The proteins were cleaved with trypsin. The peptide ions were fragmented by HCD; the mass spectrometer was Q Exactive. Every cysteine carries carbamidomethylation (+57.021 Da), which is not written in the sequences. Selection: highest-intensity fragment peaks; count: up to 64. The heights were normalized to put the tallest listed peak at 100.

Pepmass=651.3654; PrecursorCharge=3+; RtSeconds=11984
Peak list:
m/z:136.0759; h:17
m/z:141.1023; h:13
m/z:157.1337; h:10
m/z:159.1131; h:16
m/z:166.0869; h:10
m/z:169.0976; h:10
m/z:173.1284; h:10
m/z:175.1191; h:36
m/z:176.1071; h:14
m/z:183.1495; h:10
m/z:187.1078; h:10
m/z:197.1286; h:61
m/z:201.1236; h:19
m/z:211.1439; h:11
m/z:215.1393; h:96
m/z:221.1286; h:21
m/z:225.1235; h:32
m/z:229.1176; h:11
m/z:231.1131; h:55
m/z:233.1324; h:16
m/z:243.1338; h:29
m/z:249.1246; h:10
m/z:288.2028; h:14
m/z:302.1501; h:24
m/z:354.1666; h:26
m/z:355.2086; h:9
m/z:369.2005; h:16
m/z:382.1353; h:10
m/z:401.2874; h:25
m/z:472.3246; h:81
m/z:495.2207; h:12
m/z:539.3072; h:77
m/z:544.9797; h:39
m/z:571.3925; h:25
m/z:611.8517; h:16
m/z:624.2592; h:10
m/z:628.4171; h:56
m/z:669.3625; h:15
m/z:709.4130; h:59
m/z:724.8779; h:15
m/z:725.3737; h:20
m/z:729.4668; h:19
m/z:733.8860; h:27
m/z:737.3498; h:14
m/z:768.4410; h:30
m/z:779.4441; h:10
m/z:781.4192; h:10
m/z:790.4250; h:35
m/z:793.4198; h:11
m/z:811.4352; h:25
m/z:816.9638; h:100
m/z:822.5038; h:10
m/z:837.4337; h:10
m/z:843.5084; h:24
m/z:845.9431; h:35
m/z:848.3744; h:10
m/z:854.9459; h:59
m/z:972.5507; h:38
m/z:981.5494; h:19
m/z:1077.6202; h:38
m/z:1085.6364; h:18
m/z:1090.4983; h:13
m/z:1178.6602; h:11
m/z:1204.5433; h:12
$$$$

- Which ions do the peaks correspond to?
  y1 = 175.1191, a2 = 221.1286, b2-H2O = 231.1131, y4-NH3 2+ = 233.1324, b2 = 249.1246, b3-H2O = 302.1501, y7 2+ = 355.2086, y3 = 369.2005, y5 = 539.3072, y16 3+ = 544.9797, y7 = 709.4130, y15 2+ = 768.4410, y16 2+ = 816.9638, y8 = 822.5038, y11 = 1077.6202, y12 = 1178.6602

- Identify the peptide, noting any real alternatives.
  {"FTAPPLFTPSAIGIGLGHR": "99%"}
Likely co-fragmented peptide: EIELEDHIENTGVALIR [z=3] - b2 = 243.1338, y2 = 288.2028, y3 = 401.2874, y4 = 472.3246, y5 = 571.3925, y6 = 628.4171, y7 = 729.4668, y8 = 843.5084, y9 = 972.5507, y10 = 1085.6364